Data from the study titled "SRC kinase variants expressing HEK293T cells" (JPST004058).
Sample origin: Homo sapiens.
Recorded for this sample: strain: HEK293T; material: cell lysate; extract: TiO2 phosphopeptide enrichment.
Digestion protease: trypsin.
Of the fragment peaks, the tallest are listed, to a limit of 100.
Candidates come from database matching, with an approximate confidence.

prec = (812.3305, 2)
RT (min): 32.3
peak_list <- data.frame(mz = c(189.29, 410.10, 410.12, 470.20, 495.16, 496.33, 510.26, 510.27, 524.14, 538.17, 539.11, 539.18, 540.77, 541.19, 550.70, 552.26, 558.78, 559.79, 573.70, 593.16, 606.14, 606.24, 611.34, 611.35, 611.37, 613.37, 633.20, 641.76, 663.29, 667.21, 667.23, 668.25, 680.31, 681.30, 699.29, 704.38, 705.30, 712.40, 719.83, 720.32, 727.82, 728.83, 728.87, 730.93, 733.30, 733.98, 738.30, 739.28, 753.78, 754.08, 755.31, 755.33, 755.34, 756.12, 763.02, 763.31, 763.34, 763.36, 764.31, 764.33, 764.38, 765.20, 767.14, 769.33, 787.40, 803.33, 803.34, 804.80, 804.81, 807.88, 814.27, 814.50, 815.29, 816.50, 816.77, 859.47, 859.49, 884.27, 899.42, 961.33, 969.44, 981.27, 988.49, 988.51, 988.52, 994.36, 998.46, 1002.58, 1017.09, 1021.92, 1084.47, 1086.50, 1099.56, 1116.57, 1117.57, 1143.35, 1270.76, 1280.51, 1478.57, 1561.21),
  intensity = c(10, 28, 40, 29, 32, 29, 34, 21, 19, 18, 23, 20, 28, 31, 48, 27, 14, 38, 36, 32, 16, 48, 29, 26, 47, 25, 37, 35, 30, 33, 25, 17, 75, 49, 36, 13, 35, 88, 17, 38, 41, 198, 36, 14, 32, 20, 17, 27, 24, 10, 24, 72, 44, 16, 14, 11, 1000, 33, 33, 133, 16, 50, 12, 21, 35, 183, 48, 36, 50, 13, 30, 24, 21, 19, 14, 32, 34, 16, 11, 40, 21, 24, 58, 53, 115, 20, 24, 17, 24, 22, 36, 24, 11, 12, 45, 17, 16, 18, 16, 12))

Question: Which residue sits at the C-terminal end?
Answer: Lysine [K].

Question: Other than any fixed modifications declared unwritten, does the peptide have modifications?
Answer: Yes, the following: phosphorylation on S1 and phosphorylation on Y3.

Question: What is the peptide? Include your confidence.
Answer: S(ph)PY(ph)QEFTDHLVK (confidence 0.99)

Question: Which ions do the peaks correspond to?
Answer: y4 = 496.33 | y5 = 611.35 | y6 = 712.40 | y7 = 859.47 | y8 = 988.51 | y9 = 1116.57 | y9++ = 558.78 | y10++ = 680.31 | y11++ = 728.83 | b5 = 765.20 | b9++ = 633.20 | b11++ = 739.28 | y9-NH3 = 1099.56 | y11-H2O++ = 719.83 | y11-NH3++ = 720.32 | b3-H3PO4 = 410.12 | b4-H3PO4 = 538.17 | b5-H3PO4 = 667.21 | b6-H3PO4 = 814.27 | b10-H3PO4 = 1280.51 | precursor-H3PO4++ = 763.34 | precursor-H2O++ = 803.33

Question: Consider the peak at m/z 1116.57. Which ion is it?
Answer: At m/z 1116.57: y9, corresponding to the last 9 residues (QEFTDHLVK), charge 1+.